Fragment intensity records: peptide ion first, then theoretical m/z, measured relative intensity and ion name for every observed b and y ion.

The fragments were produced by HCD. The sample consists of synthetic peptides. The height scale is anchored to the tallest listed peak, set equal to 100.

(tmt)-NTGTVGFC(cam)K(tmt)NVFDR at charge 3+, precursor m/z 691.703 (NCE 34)
175.119 100 y1
344.213 18 b1
603.330 18 b4
686.356 55 y9++
702.398 9 b5
712.392 9 b9++
759.420 9 b6
769.414 18 b10++
814.924 9 y12++
818.948 9 b11++
865.448 9 y13++
949.995 45 b13++

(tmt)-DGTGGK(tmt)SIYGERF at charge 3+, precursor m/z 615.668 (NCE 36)
166.086 12 y1
322.187 44 y2
345.197 65 b1
402.219 8 b2
487.787 35 b6++
503.266 13 b3
508.251 9 y4
531.303 69 b7++
587.845 100 b8++
643.359 6 y9++
669.377 69 b9++
671.315 22 y5
671.869 10 y10++
697.888 42 b10++
722.393 19 y11++
750.904 94 y12++
762.409 100 b11++
871.431 9 y7

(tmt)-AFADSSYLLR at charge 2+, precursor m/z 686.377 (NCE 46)
175.119 100 y1
288.203 9 y2
301.207 34 b1
401.287 6 y3
448.276 24 b2
519.313 18 b3
564.350 3 y4
634.340 50 b4
651.382 3 y5
721.372 23 b5
738.414 32 y6
808.404 26 b6
853.441 2 y7
924.479 2 y8
971.467 4 b7
1071.547 3 y9